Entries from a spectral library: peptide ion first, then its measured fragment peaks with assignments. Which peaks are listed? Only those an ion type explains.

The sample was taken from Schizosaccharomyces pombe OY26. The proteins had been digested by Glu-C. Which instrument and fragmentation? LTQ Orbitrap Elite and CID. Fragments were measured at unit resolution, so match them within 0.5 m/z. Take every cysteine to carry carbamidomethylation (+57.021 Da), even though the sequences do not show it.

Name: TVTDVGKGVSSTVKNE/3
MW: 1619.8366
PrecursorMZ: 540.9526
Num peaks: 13
173.05 7 a2
201.02 6 b2
489.26 5 y4
490.37 2 y4 iso1
498.27 4 b5-18
553.48 6 y11^2
590.30 3 y5
602.84 7 y12^2
660.50 9 y13^2
677.30 3 y6
702.32 10 y14-17^2 or y14-18^2
711.04 100 y14^2
764.35 3 y7
Posterior probability: 99%

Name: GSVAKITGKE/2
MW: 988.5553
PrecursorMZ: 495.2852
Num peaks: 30
147.90 8 y1
226.02 67 b3-18
244.07 16 b3
276.09 13 y2
287.05 26 a4
297.09 11 b4-18
333.05 43 y3
338.24 10 y6^2
373.73 21 y7^2
423.38 76 y8^2
434.19 58 y4
435.21 11 y4 iso1
538.28 19 b6-18
547.30 80 y5
548.28 19 y5 iso1
556.29 45 b6
557.42 9 b6 iso1
639.33 18 b7-18
657.37 52 b7
658.41 20 b7 iso1
675.36 63 y6
676.37 20 y6 iso1
696.37 11 b8-18
714.37 30 b8
715.32 8 b8 iso1
746.41 100 y7
747.37 39 y7 iso1
842.47 25 b9
843.46 11 b9 iso1
845.40 14 y8
Posterior probability: 99%